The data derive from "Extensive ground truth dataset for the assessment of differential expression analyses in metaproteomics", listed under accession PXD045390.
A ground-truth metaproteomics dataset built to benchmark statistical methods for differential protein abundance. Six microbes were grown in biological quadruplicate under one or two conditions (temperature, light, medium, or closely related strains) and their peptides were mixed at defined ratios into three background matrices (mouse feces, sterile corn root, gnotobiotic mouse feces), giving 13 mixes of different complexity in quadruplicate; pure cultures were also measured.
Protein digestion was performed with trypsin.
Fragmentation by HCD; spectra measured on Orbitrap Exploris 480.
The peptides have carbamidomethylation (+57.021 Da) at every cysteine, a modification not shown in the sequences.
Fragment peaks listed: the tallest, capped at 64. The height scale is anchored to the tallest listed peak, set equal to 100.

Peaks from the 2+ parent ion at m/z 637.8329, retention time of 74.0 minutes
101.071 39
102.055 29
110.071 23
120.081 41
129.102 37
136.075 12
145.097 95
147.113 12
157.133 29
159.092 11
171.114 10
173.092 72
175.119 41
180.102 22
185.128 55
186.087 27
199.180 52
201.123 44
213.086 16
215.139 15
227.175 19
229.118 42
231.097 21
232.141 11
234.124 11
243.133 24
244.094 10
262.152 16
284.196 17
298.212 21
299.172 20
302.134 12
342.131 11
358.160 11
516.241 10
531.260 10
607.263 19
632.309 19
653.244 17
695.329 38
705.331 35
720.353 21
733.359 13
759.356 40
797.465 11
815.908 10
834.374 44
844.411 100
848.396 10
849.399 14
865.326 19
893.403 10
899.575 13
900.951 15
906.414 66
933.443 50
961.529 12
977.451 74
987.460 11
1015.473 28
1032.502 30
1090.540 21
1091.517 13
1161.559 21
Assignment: LAIAGELTEDSR (99%)
Modifications: none
Molecular formula: C53H91N15O21
Calculated mass: 1273.6514 Da
Precursor mass error: -0.1 ppm
Matched intensity: 24%
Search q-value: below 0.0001
Measured neutral mass: 1273.651 Da
Stretches of unproven order: L1-A2, T8-D10
Assignments:
- immonium E, 102.055
- a2, 157.133
- y1, 175.119
- b2, 185.128
- y2, 262.152
- b3, 298.212
- y5, 607.263
- y6, 720.353
- y7, 849.399
- y8, 906.414
- y9, 977.451
- y10, 1090.540